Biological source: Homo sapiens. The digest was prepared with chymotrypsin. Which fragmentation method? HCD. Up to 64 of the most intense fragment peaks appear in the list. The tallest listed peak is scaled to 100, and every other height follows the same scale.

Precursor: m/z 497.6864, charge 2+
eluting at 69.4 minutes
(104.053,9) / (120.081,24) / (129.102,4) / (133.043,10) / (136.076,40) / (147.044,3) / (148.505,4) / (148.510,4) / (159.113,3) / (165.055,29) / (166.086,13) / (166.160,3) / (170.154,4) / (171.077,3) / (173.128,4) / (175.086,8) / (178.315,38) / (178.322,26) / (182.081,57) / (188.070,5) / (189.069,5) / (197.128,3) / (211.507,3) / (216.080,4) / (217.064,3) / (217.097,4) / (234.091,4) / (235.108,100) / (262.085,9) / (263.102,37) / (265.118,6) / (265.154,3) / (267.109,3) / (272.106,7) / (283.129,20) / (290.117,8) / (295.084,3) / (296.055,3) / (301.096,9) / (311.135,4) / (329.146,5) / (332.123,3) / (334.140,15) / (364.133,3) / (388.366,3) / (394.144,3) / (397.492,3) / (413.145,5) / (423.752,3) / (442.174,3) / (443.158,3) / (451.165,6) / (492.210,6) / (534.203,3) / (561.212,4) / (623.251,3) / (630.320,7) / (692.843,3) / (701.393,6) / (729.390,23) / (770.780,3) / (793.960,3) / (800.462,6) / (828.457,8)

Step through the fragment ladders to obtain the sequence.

Precursor at m/z 497.6864 and 2+, hence neutral mass 993.358 Da.

y fragments, read from the C-terminus, starting with one water and one proton (19.018):
y1 182.081: +163.063 = Y
y2 283.129: +101.048 = T
y3 443.158: +160.029 = C(+57.02)
From the final y ion to the full peptide (MH+): 551.21 = residues not identified by this step

b series (read from the N-terminus; start 1.007, a proton):
b2 263.102: +262.095 = tentatively D + F, or M + M, order unknown
b3 394.144: +131.042 = M
b4 451.165: +57.021 = G

The complement of y 443.158 lies 101.05 from b 451.165: T

Partial sequence: [262.095]MGTC(cam)TY.

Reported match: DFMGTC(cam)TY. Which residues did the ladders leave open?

DF accounts for the 262.095 gap (calc. 262.095).
The peptide's calculated mass is 993.357 Da.

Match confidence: 99%
Assignments: imm. M (104.053), imm. F (120.081), imm. C(cam) (133.043), imm. Y (136.076), y1+ (182.081), int(MG) (189.069), int(TC(cam)-CO) (234.091), a2+ (235.108), int(TC(cam)) (262.085), b2+ (263.102), y2-H2O+ (265.118), int(MGT-H2O) (272.106), y2+ (283.129), int(MGT) (290.117), b3+ (394.144), y3+ (443.158), b4+ (451.165), b5-H2O+ (534.203)